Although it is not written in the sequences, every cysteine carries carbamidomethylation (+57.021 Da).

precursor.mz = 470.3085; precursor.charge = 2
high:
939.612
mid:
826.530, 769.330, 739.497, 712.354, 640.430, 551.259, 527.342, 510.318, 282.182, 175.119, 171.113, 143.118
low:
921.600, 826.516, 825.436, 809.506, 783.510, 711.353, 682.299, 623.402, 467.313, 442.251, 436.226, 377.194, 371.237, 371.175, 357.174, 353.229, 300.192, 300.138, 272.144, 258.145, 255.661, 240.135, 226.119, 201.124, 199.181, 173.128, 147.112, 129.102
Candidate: LSVLPVRR
Estimated confidence: 98%
Other contenders: none close
Molecular formula: C42H78N14O10 | Calculated mass: 938.6025 Da | Precursor mass error: -0.1 ppm | Backbone bonds with an ion: 5 of 7 | From protein: Small ribosomal subunit protein uS5 (LOC118263612, Q8I865) | Residues: 150-157 | Organism: Spodoptera frugiperda | Order taken from the database: P5-R7
Ion assignments: 939.612 -> precursor | 527.342 -> y4 | 175.119 -> y1 | 510.318 -> y4-17 | 282.182 -> b3-18 | 640.430 -> y5 | 826.530 -> y7 | 739.497 -> y6 | 201.124 -> b2 | 809.506 -> y7-17 | 300.192 -> b3 | 623.402 -> y5-17 | 173.128 -> a2 | 353.229 -> internal PVR | 255.661 -> y4-17(2+)

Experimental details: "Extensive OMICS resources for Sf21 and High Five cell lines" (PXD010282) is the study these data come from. The study covers Spodoptera frugiperda and Trichoplusia ni. Recorded for this sample: strain: High Five; material: cells; extract: tryptic peptides, high pH reversed-phase prefractionated; method: MaxQuant Andromeda peak list, HCD FTMS. Protein digestion was performed with trypsin. Processing: isotope clusters collapsed and converted to charge 1; other peaks left as measured.